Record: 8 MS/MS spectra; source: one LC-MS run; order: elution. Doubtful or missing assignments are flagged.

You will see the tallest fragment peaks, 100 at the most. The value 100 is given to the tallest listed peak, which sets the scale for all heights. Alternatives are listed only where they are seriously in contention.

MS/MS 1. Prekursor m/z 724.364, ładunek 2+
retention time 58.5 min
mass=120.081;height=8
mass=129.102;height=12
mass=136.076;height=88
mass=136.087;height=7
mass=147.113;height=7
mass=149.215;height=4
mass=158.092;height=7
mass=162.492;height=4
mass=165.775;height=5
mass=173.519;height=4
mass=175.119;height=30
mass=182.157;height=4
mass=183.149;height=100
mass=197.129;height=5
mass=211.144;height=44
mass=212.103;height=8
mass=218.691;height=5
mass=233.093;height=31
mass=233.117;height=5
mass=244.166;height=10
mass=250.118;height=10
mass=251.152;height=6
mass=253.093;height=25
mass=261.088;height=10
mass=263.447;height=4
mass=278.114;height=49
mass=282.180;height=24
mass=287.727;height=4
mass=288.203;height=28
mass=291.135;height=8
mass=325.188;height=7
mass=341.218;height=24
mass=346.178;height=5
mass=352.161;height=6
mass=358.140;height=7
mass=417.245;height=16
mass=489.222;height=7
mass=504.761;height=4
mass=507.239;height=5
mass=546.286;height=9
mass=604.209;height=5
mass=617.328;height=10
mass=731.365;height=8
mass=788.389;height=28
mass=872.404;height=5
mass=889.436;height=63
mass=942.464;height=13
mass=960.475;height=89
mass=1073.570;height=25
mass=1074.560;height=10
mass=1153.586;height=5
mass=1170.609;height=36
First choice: YNPLATGNAEELR
Confidence: secure
Labelled peaks:
* 183.149 = internal PL-CO
* 960.475 = y9
* 136.076 = imm Y
* 889.436 = y8
* 278.114 = b2
* 211.144 = internal PL
* 1170.609 = y11
* 175.119 = y1
* 788.389 = y7
* 288.203 = y2
* 282.180 = internal PLA
* 417.245 = y3
* 942.464 = y9-H2O
* 617.328 = y5
* 250.118 = a2
* 261.088 = b2-NH3
* 546.286 = y4
* 212.103 = internal NP
* 731.365 = y6
* 358.140 = b3-NH3
* 325.188 = internal NPL
* 158.092 = y1-NH3
* 1153.586 = y11-NH3
* 872.404 = y8-NH3

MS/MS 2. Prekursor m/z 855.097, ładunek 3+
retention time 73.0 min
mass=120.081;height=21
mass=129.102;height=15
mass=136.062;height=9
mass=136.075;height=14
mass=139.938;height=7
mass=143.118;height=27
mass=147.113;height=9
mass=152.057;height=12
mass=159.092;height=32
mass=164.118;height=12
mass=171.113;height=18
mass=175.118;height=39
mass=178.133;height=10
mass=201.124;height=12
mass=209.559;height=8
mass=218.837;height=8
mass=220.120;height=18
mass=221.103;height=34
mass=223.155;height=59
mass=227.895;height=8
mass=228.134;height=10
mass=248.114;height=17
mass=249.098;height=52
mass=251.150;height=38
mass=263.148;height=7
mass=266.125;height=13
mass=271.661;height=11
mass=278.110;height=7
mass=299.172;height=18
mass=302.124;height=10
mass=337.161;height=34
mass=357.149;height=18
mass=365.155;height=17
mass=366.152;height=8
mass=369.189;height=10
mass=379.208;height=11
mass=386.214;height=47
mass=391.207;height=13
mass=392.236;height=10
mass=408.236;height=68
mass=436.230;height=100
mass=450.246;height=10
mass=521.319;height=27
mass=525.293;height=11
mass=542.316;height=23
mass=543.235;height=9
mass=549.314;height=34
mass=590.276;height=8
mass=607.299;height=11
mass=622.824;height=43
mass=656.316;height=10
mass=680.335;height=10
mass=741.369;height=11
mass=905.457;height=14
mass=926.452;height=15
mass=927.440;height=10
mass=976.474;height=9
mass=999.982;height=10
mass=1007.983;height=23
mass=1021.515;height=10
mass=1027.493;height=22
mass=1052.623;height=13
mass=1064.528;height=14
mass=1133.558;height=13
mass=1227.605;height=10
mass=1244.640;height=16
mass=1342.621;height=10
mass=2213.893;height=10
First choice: VAQHINNQWIDSLTANSERPNR
Confidence: probable
Labelled peaks:
* 436.230 = b4
* 408.236 = a4
* 223.155 = internal HI-CO
* 386.214 = y3
* 622.824 = y11++
* 175.118 = y1
* 251.150 = internal HI
* 337.161 = internal AQH
* 549.314 = b5
* 159.092 = imm W
* 143.118 = a2
* 521.319 = a5
* 1007.983 = y17++
* 542.316 = y4
* 1027.493 = y9-NH3
* 357.149 = internal NNQ
* 299.172 = b3
* 171.113 = b2
* 1244.640 = y11
* 926.452 = y8-NH3
* 905.457 = b8
* 1064.528 = y18++
* 266.125 = internal QH
* 201.124 = internal SL
* 741.369 = y6-NH3
* 271.661 = y4++
* 525.293 = y4-NH3
* 379.208 = internal QHI
* 369.189 = y3-NH3
* 1342.621 = y12-NH3
* 228.134 = internal IN
* 680.335 = y12++
* 450.246 = internal AQHI
* 1227.605 = y11-NH3
* 543.235 = internal NNQW
* 263.148 = y4-NH3++

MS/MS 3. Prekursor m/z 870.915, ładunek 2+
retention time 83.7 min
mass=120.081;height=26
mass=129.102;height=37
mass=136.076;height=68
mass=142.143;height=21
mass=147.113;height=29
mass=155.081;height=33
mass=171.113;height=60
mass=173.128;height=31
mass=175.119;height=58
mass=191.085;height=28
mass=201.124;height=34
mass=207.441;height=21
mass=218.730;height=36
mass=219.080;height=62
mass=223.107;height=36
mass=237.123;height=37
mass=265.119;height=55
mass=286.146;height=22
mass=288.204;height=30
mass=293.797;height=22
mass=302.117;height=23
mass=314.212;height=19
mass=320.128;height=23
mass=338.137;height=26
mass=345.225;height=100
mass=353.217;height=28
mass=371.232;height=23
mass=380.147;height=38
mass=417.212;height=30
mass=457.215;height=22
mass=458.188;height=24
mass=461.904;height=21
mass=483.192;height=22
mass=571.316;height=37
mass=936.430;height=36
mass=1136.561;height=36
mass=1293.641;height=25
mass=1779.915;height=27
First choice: M(ox)ATEGVSINFSQDGIR
Confidence: favoured
Labelled peaks:
* 345.225 = y3
* 219.080 = b2
* 175.119 = y1
* 1136.561 = y10
* 155.081 = b2-CH4SO
* 288.204 = y2
* 191.085 = a2
* 120.081 = imm F
* 302.117 = b3-H2O
* 320.128 = b3

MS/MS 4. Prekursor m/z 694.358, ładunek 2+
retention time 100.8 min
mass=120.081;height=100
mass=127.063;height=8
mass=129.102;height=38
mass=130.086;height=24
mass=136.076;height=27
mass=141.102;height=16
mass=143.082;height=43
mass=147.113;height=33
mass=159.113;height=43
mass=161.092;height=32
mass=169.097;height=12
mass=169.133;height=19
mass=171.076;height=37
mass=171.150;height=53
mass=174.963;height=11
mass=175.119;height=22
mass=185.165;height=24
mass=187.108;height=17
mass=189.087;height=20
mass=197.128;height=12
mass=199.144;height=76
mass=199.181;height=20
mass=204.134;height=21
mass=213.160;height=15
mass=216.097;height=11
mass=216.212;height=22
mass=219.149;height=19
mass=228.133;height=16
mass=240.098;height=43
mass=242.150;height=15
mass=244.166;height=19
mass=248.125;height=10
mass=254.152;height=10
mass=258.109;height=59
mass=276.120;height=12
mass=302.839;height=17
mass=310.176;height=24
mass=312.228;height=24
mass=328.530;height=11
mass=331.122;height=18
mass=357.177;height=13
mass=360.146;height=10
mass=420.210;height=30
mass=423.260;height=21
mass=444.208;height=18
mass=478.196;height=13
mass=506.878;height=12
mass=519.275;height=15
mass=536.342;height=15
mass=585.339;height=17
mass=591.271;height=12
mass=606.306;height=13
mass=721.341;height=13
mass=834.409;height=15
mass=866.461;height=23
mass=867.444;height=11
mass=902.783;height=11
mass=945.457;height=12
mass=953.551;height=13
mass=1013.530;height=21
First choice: TSSVFNTDLLYK
Confidence: secure
Labelled peaks:
* 120.081 = imm F
* 258.109 = b3-H2O
* 129.102 = y1-H2O
* 171.076 = b2-H2O
* 147.113 = y1
* 161.092 = a2
* 136.076 = imm Y
* 310.176 = y2
* 130.086 = y1-NH3
* 866.461 = y7
* 423.260 = y3
* 1013.530 = y8
* 189.087 = b2
* 331.122 = internal NTD
* 444.208 = internal NTDL
* 536.342 = y4
* 357.177 = b4-H2O
* 478.196 = internal FNTD
* 276.120 = b3
* 248.125 = a3

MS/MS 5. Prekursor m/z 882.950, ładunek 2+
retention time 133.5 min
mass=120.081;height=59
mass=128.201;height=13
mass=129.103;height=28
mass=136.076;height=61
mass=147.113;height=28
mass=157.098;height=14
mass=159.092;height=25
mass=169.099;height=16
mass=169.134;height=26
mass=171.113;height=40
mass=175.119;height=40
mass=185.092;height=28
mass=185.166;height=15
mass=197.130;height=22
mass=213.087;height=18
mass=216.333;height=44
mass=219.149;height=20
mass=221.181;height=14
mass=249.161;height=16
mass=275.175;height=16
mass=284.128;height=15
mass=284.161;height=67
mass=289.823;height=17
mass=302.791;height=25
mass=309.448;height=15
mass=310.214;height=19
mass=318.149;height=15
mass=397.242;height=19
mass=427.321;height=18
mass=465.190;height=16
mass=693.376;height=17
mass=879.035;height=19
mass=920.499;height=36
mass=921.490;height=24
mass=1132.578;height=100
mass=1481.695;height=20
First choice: VAIYDAPDINAFATGAR
Confidence: probable
Labelled peaks:
* 1132.578 = y11
* 136.076 = imm Y
* 120.081 = imm F
* 171.113 = b2
* 175.119 = y1
* 920.499 = y9
* 1481.695 = y14
* 693.376 = y7

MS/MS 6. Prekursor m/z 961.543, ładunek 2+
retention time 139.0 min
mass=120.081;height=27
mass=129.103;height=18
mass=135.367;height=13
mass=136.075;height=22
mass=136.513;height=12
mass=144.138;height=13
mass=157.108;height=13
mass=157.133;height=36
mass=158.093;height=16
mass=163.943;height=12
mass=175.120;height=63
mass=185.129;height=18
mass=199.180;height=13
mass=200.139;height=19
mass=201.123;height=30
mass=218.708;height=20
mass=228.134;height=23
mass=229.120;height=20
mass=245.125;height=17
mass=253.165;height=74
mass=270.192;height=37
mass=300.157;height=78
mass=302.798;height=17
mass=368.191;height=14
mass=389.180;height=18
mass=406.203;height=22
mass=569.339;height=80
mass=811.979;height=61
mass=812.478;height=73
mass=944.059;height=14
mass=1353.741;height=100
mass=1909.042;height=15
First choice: ALDIRPPTQALNLLSGSR
Confidence: probable
Labelled peaks:
* 1353.741 = y13
* 569.339 = b5
* 300.157 = b3
* 812.478 = y15++ iso1
* 175.120 = y1
* 811.979 = y15++
* 270.192 = internal IR
* 157.133 = a2
* 201.123 = internal LS
* 228.134 = internal LN
* 406.203 = y4
* 229.120 = internal LD
* 200.139 = internal LN-CO
* 185.129 = b2
* 389.180 = y4-NH3
* 245.125 = y2-NH3
* 158.093 = y1-NH3
* 157.108 = y1-H2O

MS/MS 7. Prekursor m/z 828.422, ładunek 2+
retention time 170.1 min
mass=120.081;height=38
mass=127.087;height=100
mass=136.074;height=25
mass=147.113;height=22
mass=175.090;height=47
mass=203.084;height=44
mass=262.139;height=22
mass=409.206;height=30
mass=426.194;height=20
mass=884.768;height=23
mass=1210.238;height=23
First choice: AMLN(deam)GELLQYLFDK
Confidence: uncertain
Labelled peaks:
* 175.090 = a2
* 203.084 = b2
* 120.081 = imm F
* 409.206 = y3
* 136.074 = imm Y
* 147.113 = y1
* 262.139 = y2

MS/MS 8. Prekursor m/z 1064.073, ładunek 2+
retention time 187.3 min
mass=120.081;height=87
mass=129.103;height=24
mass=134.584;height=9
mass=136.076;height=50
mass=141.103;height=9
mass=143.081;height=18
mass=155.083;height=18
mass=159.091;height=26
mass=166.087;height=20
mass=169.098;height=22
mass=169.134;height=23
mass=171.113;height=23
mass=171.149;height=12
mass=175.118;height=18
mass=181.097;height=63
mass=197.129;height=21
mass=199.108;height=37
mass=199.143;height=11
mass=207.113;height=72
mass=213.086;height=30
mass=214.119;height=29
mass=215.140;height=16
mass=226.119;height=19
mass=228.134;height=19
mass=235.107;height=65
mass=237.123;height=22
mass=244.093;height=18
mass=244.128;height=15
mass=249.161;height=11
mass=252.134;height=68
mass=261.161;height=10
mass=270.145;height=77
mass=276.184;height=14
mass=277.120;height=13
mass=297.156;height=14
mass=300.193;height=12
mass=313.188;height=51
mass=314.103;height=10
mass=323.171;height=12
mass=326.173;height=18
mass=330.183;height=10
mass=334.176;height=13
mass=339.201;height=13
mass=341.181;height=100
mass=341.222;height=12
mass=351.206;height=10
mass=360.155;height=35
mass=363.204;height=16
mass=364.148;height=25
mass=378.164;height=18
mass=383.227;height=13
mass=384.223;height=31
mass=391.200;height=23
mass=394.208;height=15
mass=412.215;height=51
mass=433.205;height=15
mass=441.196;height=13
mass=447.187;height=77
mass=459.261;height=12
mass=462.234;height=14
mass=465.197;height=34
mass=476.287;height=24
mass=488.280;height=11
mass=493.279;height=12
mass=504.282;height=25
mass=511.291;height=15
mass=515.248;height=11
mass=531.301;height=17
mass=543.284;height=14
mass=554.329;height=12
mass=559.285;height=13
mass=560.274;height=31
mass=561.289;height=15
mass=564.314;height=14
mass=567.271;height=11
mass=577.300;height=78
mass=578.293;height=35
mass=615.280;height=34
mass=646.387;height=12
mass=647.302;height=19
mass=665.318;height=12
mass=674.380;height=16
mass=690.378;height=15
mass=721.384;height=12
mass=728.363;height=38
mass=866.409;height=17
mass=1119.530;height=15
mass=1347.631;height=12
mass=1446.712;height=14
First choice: SFETISVIGLGYIGLPTAAAF
Confidence: probable
Labelled peaks:
* 341.181 = internal PTAA
* 120.081 = imm F
* 577.300 = y6
* 447.187 = b4-H2O
* 270.145 = internal PTA
* 207.113 = a2
* 252.134 = internal PTA-H2O
* 235.107 = b2
* 136.076 = imm Y
* 578.293 = b5
* 360.155 = internal FET-H2O
* 465.197 = b4
* 560.274 = b5-H2O
* 214.119 = internal AAA
* 364.148 = b3
* 391.200 = internal GLGY
* 237.123 = y2
* 166.087 = y1
* 228.134 = internal GLG
* 647.302 = b6-H2O
* 226.119 = internal TAA-H2O
* 378.164 = internal FET
* 244.128 = internal TAA
* 690.378 = y7
* 462.234 = y5-H2O
* 334.176 = internal LGY
* 559.285 = y6-H2O
* 383.227 = internal LPTA
* 665.318 = b6
* 300.193 = internal ISV

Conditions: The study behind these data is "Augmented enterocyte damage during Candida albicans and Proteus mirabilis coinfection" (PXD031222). The study covers Candida albicans and Proteus mirabilis HI4320. Recorded for this sample: strain: HI4320; medium: KBM cell culture medium; treatment: none (unconditioned medium); time: 5 h. The sample was digested using trypsin. The instrument used was Q Exactive HF.